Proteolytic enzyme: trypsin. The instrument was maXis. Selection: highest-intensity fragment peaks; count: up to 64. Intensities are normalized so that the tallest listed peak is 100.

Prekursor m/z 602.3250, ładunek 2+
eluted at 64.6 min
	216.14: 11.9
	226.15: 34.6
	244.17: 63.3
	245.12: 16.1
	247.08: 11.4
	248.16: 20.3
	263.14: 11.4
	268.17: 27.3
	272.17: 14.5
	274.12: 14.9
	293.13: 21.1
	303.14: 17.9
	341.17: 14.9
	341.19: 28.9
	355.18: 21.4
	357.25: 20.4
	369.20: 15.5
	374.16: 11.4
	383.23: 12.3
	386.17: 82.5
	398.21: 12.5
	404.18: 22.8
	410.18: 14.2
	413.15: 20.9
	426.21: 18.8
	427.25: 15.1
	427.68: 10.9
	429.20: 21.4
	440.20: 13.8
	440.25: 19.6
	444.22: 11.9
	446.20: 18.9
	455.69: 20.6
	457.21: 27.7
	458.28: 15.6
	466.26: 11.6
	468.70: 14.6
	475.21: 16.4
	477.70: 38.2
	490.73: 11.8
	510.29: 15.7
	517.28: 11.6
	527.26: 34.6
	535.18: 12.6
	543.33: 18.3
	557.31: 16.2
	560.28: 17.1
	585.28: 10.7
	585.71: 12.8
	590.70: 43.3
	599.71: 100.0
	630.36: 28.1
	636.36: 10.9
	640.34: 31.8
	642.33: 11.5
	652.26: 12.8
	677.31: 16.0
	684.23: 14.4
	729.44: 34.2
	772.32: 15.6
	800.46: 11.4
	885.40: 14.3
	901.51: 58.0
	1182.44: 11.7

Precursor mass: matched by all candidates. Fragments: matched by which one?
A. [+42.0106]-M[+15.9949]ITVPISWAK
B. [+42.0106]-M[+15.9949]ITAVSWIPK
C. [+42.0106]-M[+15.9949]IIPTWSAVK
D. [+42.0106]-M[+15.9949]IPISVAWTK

B, namely [+42.0106]-M[+15.9949]ITAVSWIPK.

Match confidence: 99%
Matched peaks: 244.17 is y2, 357.25 is y3, 543.33 is y4, 630.36 is y5, 729.44 is y6, 800.46 is y7, 901.51 is y8, 303.14 is b2, 404.18 is b3, 226.15 is y2-18, 386.17 is b3-18, 457.21 is b4-18, 510.29 is b5-64, 444.22 is internal AVSW